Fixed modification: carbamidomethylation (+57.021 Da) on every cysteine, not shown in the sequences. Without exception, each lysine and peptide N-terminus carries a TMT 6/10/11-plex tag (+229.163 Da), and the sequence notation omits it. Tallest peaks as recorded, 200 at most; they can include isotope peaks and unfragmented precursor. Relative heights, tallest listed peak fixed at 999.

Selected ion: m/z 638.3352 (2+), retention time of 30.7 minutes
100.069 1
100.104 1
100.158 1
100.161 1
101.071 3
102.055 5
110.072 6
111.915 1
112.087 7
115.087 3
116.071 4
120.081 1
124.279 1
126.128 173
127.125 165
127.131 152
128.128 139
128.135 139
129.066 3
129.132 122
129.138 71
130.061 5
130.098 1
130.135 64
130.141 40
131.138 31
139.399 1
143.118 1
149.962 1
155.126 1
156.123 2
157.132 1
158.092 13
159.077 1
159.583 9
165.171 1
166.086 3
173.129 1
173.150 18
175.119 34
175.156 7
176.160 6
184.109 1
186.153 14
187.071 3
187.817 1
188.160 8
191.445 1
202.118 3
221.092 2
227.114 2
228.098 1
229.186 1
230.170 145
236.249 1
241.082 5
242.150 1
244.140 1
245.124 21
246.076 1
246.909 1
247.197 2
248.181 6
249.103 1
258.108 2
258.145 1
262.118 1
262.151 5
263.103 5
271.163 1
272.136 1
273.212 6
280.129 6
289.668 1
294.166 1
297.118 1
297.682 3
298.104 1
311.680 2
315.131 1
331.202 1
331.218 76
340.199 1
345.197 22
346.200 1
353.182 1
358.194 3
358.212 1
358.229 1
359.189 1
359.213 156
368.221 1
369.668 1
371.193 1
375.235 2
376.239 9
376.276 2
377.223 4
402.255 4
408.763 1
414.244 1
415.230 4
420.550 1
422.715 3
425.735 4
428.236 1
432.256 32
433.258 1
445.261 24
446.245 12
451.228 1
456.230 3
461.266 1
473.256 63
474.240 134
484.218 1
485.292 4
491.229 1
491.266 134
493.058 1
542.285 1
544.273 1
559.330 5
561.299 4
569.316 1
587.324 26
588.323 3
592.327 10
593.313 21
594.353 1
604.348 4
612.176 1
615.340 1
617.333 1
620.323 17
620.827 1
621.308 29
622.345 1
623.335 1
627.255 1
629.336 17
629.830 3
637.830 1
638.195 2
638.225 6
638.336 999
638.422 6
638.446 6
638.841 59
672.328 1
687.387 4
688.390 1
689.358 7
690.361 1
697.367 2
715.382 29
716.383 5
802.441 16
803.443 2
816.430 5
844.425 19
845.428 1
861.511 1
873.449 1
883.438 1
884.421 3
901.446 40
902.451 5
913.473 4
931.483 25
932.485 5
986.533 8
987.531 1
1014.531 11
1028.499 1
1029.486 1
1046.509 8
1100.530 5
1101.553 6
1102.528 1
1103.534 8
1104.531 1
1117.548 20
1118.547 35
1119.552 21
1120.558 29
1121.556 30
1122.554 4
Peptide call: DELQEGLSR
How sure: probable
Other contenders: n/a
Mods: only the fixed ones | Formula: C50[13C]4H91N14[15N]O20 | Intensity explained: 75% | Bonds covered: 8 of 8 | Protein's organism: Rattus norvegicus
Peaks accounted for:
- imm Q, 101.07
- imm E, 102.06
- imm R-NH3, 112.09
- tag reporter, 126.13
- tag reporter, 127.13
- tag reporter, 127.13
- tag reporter, 128.13
- tag reporter, 128.14
- tag reporter, 129.13
- tag reporter, 129.14
- tag reporter, 130.14
- tag reporter, 130.14
- tag reporter, 131.14
- y1-NH3, 158.09
- y1, 175.12
- whole tag, 230.17
- y2-H2O, 244.14
- y2-NH3, 245.12
- GLS internal, 258.15
- y2, 262.15
- QEG-H2O internal, 297.12
- QEG internal, 315.13
- b1, 345.20
- b1 isotope, 346.20
- ELQ-H2O internal, 353.18
- y3-NH3, 358.21
- ELQ internal, 371.19
- y3, 375.24
- y4-H2O, 414.24
- y4-NH3, 415.23
- y4, 432.26
- y4 isotope, 433.26
- a2, 446.25
- b2-H2O, 456.23
- b2, 474.24
- y5-NH3, 544.27
- a3, 559.33
- y5, 561.30
- b3-H2O, 569.32
- b3, 587.32
- b3 isotope, 588.32
- parent-H2O++, 629.34
- parent++, 638.34
- parent++ isotope, 638.84
- y6-NH3, 672.33
- a4, 687.39
- a4 isotope, 688.39
- y6, 689.36
- y6 isotope, 690.36
- b4-H2O, 697.37
- b4, 715.38
- b4 isotope, 716.38
- y7, 802.44
- y7 isotope, 803.44
- a5, 816.43
- b5, 844.43
- b5 isotope, 845.43
- a6, 873.45
- b6-H2O, 883.44
- b6-NH3, 884.42
- b6, 901.45
- b6 isotope, 902.45
- y8-H2O, 913.47
- y8, 931.48
- y8 isotope, 932.49
- a7, 986.53
- a7 isotope, 987.53
- b7, 1014.53
- b8, 1101.55

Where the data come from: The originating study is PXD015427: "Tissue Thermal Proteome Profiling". organism=Rattus norvegicus. The proteins were cleaved with trypsin. MS2 spectra: HCD, acquired on Q Exactive.